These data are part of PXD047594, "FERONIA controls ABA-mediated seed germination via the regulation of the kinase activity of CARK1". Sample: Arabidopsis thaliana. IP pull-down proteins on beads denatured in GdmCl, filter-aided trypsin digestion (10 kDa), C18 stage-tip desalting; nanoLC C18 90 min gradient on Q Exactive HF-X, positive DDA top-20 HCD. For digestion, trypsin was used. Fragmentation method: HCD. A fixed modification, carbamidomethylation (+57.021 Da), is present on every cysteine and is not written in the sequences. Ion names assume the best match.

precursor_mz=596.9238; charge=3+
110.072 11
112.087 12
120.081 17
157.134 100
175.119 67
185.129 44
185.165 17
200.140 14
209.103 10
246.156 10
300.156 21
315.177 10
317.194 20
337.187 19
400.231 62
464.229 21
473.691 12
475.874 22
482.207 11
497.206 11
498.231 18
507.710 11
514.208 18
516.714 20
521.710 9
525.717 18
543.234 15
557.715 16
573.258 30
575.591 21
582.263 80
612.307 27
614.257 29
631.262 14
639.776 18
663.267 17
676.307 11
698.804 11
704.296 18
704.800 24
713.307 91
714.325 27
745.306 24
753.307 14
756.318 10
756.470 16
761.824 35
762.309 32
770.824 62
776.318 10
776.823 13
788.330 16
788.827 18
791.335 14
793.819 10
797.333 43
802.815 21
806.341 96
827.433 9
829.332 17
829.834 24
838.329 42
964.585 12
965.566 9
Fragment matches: none
Possible peptides: none found